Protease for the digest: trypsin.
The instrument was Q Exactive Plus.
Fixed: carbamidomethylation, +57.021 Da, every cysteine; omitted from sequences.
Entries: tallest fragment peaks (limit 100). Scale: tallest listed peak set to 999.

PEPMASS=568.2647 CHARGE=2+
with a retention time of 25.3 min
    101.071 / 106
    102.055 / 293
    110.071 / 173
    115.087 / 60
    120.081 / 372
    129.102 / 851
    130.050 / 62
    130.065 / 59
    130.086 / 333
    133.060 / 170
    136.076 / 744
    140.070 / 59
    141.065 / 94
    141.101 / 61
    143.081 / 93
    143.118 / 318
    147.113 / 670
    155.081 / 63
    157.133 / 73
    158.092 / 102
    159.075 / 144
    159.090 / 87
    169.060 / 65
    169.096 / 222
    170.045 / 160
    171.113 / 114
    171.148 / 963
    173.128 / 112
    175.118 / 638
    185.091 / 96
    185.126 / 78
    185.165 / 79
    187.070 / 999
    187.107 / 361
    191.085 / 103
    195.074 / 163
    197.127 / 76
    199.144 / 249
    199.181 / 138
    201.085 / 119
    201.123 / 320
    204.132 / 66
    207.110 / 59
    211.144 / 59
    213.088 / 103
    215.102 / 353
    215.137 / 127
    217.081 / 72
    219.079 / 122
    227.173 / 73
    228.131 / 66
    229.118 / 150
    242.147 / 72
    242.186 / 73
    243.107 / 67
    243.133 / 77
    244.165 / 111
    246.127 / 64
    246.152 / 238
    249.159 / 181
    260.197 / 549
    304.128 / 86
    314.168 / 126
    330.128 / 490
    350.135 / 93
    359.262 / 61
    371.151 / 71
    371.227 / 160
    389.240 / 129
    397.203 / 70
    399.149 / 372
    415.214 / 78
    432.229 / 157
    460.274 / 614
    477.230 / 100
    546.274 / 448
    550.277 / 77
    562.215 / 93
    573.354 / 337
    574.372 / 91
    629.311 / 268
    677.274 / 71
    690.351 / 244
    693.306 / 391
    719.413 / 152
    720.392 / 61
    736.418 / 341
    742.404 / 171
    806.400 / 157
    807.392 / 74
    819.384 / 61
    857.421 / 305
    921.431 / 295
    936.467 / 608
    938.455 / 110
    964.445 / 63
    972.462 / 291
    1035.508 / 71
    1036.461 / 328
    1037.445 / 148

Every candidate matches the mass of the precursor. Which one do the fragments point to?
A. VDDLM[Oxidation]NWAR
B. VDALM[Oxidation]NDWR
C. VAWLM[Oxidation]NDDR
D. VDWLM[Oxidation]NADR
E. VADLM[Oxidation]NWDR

Answer A: VDDLM[Oxidation]NWAR.

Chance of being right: 0.99
Explained peaks: 175.118 y1, 246.152 y2, 432.229 y3, 546.274 y4, 693.306 y5, 806.400 y6, 921.431 y7, 1036.461 y8, 215.102 b2, 330.128 b3, 158.092 y1-NH3, 415.214 y3-NH3, 629.311 y5-CH4SO, 857.421 y7-CH4SO, 187.107 a2, 159.090 W immonium